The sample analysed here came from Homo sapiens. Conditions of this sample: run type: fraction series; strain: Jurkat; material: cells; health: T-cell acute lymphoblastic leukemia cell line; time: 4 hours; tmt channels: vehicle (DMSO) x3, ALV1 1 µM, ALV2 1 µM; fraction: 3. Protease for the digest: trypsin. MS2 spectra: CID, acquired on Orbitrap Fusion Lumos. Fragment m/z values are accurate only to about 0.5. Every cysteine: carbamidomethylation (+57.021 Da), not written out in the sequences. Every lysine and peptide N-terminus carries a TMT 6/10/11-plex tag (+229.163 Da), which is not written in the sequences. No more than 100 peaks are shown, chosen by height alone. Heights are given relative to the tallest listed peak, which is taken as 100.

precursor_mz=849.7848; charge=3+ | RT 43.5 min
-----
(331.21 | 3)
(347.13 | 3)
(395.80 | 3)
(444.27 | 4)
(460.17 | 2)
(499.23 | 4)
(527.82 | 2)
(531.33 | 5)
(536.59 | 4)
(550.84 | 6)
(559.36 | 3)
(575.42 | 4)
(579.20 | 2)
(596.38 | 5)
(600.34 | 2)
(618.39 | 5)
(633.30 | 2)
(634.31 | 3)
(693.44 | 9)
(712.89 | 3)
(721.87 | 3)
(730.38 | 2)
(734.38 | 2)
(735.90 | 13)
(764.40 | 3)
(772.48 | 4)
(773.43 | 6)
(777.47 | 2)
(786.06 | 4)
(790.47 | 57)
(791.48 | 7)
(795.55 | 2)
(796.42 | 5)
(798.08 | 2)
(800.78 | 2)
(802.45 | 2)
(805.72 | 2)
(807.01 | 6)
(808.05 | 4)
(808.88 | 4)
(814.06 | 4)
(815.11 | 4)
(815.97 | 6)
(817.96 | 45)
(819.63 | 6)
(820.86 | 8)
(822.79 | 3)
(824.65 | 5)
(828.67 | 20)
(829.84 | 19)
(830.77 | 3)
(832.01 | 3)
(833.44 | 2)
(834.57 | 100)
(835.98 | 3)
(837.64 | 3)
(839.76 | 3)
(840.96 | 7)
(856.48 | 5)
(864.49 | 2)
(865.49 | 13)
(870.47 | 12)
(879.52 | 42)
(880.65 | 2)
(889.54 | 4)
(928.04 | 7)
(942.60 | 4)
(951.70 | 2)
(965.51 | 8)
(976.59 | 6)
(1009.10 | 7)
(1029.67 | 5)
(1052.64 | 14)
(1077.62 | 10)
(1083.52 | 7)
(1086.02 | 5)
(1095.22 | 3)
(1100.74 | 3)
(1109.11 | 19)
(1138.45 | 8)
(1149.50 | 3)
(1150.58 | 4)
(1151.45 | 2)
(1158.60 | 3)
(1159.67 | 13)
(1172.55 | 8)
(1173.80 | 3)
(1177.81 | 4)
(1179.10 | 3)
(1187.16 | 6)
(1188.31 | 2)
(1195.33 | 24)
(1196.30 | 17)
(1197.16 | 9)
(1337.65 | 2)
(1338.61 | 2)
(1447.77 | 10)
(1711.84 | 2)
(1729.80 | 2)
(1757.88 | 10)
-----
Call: TLSSPS[Formyl]NRPSGETSVPPPPAVGR
Certainty: 85%
Formula: C106[13C]4H180N31[15N]O37
Precursor mass error: +1.3 ppm
Intensity explained: 37%
Backbone bonds with an ion: 12 of 22
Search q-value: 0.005
Protein: Ataxin-2-like protein (ATXN2L, Q8WWM7)
Residues: 421-443
Taxon: Homo sapiens
Neutral mass: 2546.333 Da
Residues whose order the peaks leave open: T1-L2, P5-R8, P9-E12, T13-S14, P19-V21
Explained peaks: 499.23 y5, 596.38 y6, 693.44 y7, 790.47 y8, 889.54 y9, 1077.62 y11, 1447.77 y15, 965.51 y19++, 1009.10 y20++, 1052.64 y21++, 444.27 b2, 531.33 b3, 618.39 b4, 550.84 b8++, 735.90 b12++, 1757.88 b15, 879.52 b15++, 928.04 b16++, 1158.60 b21++, 1187.16 b22++, 772.48 y8-H2O, 773.43 y8-NH3, 820.86 b14-H2O++, 870.47 b15-H2O++, 1109.11 y22++ or b20++, 791.48 y8 isotope